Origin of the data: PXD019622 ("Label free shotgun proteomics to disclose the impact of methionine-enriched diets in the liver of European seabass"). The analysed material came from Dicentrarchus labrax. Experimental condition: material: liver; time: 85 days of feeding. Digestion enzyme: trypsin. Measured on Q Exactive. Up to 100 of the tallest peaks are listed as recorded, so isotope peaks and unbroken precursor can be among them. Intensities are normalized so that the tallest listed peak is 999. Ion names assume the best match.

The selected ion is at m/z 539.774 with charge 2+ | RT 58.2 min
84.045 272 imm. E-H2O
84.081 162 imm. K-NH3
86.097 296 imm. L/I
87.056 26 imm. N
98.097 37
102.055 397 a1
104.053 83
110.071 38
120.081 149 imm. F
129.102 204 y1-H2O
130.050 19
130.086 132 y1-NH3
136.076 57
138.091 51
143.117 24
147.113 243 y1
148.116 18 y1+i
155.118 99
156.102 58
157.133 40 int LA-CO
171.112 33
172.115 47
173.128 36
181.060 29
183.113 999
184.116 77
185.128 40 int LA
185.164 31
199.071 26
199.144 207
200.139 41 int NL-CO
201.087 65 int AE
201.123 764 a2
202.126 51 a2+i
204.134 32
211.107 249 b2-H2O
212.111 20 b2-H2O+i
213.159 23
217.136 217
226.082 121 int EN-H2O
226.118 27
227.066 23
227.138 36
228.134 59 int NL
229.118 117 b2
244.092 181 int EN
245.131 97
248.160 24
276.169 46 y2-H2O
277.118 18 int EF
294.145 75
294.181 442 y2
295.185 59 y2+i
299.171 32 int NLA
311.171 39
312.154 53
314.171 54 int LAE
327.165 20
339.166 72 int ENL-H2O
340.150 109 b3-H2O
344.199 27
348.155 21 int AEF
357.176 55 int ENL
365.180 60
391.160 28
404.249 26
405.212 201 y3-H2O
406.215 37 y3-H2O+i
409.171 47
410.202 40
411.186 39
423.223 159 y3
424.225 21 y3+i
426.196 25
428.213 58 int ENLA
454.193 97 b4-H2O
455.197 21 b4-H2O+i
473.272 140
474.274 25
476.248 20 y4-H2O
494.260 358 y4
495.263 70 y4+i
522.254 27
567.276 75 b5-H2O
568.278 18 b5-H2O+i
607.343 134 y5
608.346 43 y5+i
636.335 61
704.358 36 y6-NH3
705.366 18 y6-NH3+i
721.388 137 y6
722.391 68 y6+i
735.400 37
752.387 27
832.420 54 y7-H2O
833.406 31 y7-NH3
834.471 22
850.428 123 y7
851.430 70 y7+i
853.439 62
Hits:
* EVENLAEFK, probability 99%
Mods: none
Matched intensity: 66%
Protein match: Thioredoxin (LOC127379178, A0A8C4ED52)
Protein positions: 4-12
Species: Dicentrarchus labrax